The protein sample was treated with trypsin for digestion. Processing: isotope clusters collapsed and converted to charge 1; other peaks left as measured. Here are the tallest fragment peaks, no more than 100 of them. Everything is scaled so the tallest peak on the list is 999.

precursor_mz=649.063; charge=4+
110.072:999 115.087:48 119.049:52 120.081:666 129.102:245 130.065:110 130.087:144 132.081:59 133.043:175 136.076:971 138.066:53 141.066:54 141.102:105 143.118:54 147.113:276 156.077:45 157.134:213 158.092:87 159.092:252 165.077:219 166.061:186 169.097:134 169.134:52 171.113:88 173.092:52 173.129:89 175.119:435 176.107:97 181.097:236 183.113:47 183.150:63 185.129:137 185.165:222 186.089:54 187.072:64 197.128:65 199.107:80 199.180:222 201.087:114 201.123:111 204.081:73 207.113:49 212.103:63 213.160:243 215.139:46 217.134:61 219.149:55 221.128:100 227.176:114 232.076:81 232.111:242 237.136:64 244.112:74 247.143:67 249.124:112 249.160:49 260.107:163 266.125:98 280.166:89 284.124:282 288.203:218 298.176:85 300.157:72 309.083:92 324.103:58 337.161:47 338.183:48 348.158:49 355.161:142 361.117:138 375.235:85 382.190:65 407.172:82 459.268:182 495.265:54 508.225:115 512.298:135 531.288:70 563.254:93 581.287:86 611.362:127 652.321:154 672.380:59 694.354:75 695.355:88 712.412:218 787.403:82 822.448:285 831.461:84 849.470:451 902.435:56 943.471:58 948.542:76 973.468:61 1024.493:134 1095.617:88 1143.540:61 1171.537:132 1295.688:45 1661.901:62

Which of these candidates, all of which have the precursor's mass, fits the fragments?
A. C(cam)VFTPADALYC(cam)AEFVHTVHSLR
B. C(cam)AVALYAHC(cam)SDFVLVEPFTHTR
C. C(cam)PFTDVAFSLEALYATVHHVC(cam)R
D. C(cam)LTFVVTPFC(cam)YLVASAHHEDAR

The answer is A.

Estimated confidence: 0.99
Matched peaks:
110.072,imm(H)
120.081,imm(F)
133.043,a1
136.076,imm(Y)
158.092,y1-NH3
175.119,y1
232.111,a2
260.107,b2
284.124,internal-PAD
288.203,y2
300.157,internal-DAL
338.183,internal-VHT
348.158,internal-AEF
355.161,internal-PADA
361.117,internal-C(cam)AE
375.235,y3
407.172,b3
495.265,y4-NH3
508.225,b4
512.298,y4
611.362,y5
712.412,y6
831.461,y7-H2O
849.470,y7
948.542,y8
1095.617,y9
1295.688,y11